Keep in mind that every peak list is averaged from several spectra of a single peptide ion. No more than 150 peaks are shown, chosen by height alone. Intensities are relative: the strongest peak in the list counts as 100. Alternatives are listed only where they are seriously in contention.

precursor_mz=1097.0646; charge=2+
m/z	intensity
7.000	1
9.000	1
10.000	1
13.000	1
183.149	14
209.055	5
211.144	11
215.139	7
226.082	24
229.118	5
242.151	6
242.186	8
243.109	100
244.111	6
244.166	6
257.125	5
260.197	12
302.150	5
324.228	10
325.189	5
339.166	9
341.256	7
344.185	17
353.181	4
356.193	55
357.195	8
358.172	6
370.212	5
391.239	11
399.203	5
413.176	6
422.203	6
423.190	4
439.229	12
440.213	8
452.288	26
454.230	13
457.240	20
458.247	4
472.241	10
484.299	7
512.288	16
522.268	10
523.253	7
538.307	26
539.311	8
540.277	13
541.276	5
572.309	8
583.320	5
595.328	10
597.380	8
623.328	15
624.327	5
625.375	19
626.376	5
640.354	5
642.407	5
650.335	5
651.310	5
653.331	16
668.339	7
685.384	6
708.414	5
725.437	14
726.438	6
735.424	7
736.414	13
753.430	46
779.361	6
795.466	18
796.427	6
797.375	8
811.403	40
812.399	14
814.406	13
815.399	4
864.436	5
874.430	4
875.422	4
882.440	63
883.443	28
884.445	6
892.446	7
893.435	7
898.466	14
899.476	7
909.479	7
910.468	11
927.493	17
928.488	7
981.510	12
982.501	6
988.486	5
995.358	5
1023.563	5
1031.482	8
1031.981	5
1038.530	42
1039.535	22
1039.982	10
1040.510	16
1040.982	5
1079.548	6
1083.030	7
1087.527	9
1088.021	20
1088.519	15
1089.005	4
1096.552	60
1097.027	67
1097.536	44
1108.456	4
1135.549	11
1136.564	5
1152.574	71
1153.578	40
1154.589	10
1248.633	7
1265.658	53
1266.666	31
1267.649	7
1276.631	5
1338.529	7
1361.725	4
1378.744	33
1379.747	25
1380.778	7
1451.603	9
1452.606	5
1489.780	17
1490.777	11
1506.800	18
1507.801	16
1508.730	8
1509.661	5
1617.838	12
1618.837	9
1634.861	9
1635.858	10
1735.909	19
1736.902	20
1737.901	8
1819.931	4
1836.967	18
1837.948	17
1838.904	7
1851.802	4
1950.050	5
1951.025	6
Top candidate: NQLTTQ(+0.98)QLINGVAGTDFMLK (0.75) or NQLTTQQ(+0.98)LINGVAGTDFMLK (0.20)
Positional isomers that this scan does not fully resolve.
Protein match: Periplasmic chaperone PpiD (ppiD, P0ADY1) | Protein's organism: Escherichia coli
Peak assignments, taking the likeliest candidate: y2 260.197; y3 391.239; y4 538.307; y5 653.331; y7 811.403; y8 882.440; y9 981.510; y10 1038.530; y11 1152.574; y12 1265.658; y13 1378.744; y14 1506.800; y17 1837.948; y18 1951.025; b2 243.109; b3 356.193; b4 457.240; y2-H2O 242.186; y8-H2O 864.436; y11-NH3 1135.549; y12-NH3 1248.633; y13-NH3 1361.725; y14-NH3 1489.780; y15-H2O 1617.838; y17-H2O 1819.931; b2-NH3 226.082; b3-NH3 339.166; b4-H2O 439.229; b4-NH3 440.213; b5-H2O 540.277; b7-H2O 797.375; b8-H2O 910.468; internal-LT 215.139; internal-QL 242.151; internal-TQ(+0.98)QL 472.241; b2 M+1 244.111; b3 M+1 357.195; b4 M+1 458.247; y4 M+1 539.311; b5-H2O M+1 541.276; y7 M+1 812.399; y8 M+1 883.443; y8 M+2 884.445; y9 M+1 982.501; y10 M+1 1039.535; y11-NH3 M+1 1136.564; y11 M+1 1153.578; y11 M+2 1154.589; y12 M+1 1266.666; y12 M+2 1267.649; y13 M+1 1379.747; y14-NH3 M+1 1490.777; y14 M+1 1507.801; y15-H2O M+1 1618.837

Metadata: The origin of the sample is Escherichia coli. Fragmentation was done with HCD.